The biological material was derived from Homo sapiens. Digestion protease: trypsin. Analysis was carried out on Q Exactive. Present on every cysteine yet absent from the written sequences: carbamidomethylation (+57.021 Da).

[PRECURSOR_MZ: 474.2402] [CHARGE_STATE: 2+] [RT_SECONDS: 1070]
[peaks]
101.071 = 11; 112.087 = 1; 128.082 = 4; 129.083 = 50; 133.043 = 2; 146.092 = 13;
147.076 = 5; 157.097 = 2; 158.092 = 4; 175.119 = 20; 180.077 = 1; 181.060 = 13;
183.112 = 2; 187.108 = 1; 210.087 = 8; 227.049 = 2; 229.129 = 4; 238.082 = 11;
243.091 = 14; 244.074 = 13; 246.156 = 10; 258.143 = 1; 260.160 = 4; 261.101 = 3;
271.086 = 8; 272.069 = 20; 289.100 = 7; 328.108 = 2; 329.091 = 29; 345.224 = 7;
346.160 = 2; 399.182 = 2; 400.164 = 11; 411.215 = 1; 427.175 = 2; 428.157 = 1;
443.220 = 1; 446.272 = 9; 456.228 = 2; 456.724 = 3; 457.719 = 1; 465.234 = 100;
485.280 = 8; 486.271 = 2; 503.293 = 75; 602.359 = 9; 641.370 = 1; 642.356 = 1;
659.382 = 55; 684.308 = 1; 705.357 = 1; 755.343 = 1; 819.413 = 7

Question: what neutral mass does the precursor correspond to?
946.466 Da. Working: subtract the proton mass 1.00728 from the m/z, then multiply by 2.

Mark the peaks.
{"y1 +R": 175.119, "y2 +A": 246.156, "y3 +V": 345.224, "y4 +T": 446.272, "y5 +G": 503.293, "y6 +V": 602.359, "y7 +G": 659.382, "y8 +C": 819.413, "y1-NH3": 158.092, "y2-NH3": 229.129, "y5-H2O": 485.280, "y5-NH3": 486.271, "y7-H2O": 641.370, "y7-NH3": 642.356, "b2-H2O": 271.086, "b2-NH3": 272.069, "b3-H2O": 328.108, "b3-NH3": 329.091, "b4-H2O": 427.175, "b4-NH3": 428.157, "b7-H2O": 684.308, "b8-H2O": 755.343, "a1": 101.071, "a2": 261.101, "prec-H2O^2+": 465.234, "internal GV": 157.097, "internal VGT": 258.143, "immonium R-NH3": 112.087, "immonium C(cam)": 133.043}

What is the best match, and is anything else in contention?
QCGVGTVAR, confident

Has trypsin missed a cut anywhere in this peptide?
Zero missed sites.

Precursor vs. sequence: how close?
From the calculated m/z, 474.2400, an error of +0.4 ppm follows.

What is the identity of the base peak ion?
The annotation at m/z 465.234 is prec-H2O^2+, which stands for the whole peptide after loss of water.